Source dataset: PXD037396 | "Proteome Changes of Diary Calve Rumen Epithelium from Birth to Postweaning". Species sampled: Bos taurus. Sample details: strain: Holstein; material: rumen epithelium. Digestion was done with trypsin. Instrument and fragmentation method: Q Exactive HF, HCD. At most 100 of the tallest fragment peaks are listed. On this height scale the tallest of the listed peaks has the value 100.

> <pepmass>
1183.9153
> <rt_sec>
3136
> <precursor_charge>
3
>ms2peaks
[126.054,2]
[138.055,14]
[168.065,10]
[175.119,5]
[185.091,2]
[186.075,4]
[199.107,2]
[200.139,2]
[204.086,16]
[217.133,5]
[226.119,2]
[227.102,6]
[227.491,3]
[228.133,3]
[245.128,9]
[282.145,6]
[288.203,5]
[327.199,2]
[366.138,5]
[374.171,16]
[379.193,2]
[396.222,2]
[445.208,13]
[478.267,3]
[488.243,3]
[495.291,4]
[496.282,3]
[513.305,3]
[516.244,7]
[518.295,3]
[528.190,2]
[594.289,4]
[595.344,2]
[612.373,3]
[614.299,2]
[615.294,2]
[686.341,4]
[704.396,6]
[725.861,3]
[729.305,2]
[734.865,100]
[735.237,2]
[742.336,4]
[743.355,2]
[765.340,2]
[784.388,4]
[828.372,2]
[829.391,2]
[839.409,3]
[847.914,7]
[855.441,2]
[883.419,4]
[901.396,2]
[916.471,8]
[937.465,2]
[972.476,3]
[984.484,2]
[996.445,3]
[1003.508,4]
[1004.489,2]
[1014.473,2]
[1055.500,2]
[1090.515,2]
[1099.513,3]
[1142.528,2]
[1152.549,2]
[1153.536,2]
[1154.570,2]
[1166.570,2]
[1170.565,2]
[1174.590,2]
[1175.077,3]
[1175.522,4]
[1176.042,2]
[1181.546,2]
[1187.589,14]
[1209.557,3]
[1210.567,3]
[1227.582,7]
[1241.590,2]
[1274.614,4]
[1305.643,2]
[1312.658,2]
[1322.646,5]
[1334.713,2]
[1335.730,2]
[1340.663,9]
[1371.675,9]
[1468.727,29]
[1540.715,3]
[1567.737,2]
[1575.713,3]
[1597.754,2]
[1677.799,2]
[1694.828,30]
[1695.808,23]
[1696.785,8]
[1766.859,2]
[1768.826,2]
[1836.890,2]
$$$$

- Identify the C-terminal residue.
  R (arginine).

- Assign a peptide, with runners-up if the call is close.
  QVVSVVQDEDAGLPFEAAPEPPSPSSPDSVTELR [very high]

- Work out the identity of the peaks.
  m/z 175.119: y1
m/z 185.091: int PS
m/z 199.107: int PE-CO
m/z 200.139: a2
m/z 217.133: int PF-CO
m/z 227.102: int PE
m/z 228.133: b2
m/z 245.128: int PF
m/z 282.145: int PPS
m/z 288.203: y2
m/z 327.199: b3
m/z 374.171: int PFE
m/z 396.222: b4-H2O
m/z 445.208: int PFEA
m/z 495.291: b5-H2O
m/z 496.282: b5-NH3
m/z 513.305: b5
m/z 516.244: int PFEAA
m/z 518.295: y4
m/z 594.289: y11++
m/z 595.344: b6-NH3
m/z 612.373: b6
m/z 686.341: y13++
m/z 704.396: y6
m/z 725.861: y14-H2O++
m/z 734.865: y14++
m/z 839.409: y16-NH3++
m/z 847.914: y16++
m/z 855.441: b8
m/z 883.419: y17++
m/z 916.471: y8
m/z 984.484: b9
m/z 1003.508: y9
m/z 1099.513: b10
m/z 1152.549: b11-H2O
m/z 1153.536: b11-NH3
m/z 1170.565: b11
m/z 1187.589: y11
m/z 1209.557: b12-H2O
m/z 1210.567: b12-NH3
m/z 1227.582: b12
m/z 1274.614: y12
m/z 1322.646: b13-H2O
m/z 1340.663: b13
m/z 1371.675: y13
m/z 1468.727: y14
m/z 1567.737: b15-NH3
m/z 1597.754: y15
m/z 1677.799: y16-NH3
m/z 1694.828: y16
m/z 1695.808: b16-H2O
m/z 1696.785: b16-NH3
m/z 1766.859: b17-H2O
m/z 1836.890: y18

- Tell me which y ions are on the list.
  y1, y2, y4, y6, y8, y9, y11, y12, y13, y14, y15, y16, y17 and y18.

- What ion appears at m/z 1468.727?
  Assignment for m/z 1468.727: y14, i.e. the last 14 residues (PPSPSSPDSVTELR), charge 1+.